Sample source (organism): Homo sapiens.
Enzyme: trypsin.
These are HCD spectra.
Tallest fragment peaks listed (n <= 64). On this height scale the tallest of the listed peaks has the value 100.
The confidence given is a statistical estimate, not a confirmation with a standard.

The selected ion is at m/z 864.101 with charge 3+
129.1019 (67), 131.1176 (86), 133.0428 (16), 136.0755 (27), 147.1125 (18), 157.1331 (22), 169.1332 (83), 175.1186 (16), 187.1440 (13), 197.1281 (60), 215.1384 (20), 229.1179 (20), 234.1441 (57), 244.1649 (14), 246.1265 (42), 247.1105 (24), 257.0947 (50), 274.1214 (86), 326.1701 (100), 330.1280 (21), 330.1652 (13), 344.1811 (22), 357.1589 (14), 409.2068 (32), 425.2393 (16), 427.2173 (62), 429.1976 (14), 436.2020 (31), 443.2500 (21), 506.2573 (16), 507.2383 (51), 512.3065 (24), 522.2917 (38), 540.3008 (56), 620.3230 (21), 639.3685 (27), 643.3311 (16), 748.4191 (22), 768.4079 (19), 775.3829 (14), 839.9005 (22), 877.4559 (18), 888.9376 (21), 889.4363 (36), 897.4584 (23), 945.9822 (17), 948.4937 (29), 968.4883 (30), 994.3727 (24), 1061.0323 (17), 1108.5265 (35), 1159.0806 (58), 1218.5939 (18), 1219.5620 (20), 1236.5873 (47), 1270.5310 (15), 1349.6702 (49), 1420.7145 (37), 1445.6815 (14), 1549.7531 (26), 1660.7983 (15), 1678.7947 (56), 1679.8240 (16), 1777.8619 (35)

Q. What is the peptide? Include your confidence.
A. IC[Carbamidomethyl]PVETLVEEAIQC[Carbamidomethyl]AEKIASN[Deamidated]SK
Confidence in the match: 0.99

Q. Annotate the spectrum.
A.
129.1019 → y_1-H2O
133.0428 → imm C(cam)
147.1125 → y_1
169.1332 → internal PV-CO
187.1440 → internal TL-CO
197.1281 → internal PV
215.1384 → internal TL
229.1179 → internal VE
234.1441 → y_2
246.1265 → a_2
274.1214 → b_2
326.1701 → internal PVE
330.1280 → internal EEA
330.1652 → internal VET
344.1811 → internal ETL
357.1589 → internal C[Carbamidomethyl]PV
427.2173 → internal PVET
429.1976 → internal VEEA
436.2020 → y_4
443.2500 → internal VETL
507.2383 → y_5
540.3008 → internal PVETL
620.3230 → y_6
639.3685 → internal PVETLV
748.4191 → y_7
775.3829 → y_14^2
839.9005 → y_15^2
877.4559 → y_8
889.4363 → y_16^2
945.9822 → y_17^2
948.4937 → y_9
1061.0323 → y_19^2
1108.5265 → y_10
1159.0806 → y_21^2
1219.5620 → y_11-NH3
1236.5873 → y_11
1349.6702 → y_12
1420.7145 → y_13
1549.7531 → y_14
1660.7983 → y_15-H2O
1678.7947 → y_15
1777.8619 → y_16

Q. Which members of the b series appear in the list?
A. b2.